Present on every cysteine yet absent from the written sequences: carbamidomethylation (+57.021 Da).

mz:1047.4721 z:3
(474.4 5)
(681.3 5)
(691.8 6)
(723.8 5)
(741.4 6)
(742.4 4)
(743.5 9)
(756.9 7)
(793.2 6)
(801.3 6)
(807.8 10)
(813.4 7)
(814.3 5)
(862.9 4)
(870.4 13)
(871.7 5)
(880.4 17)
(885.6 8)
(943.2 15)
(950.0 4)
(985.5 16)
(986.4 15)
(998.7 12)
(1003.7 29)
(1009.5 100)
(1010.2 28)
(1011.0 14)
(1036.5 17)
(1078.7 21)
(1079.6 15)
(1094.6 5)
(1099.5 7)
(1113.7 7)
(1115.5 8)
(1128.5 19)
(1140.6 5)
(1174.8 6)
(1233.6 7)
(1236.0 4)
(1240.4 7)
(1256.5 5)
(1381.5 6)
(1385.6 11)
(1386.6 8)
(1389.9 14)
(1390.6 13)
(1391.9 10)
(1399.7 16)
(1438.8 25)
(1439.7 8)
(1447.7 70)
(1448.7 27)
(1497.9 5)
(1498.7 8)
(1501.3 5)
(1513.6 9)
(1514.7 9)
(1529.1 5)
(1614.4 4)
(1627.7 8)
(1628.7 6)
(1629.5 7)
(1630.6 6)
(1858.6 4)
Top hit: unknown

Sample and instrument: Biological source: Homo sapiens. Experimental condition: strain: MCF-7; material: cells; extract: immunoprecipitate, in-gel trypsin digest. Proteins were subjected to digestion with trypsin. Low-resolution MS/MS; allow 0.5 m/z on fragment masses.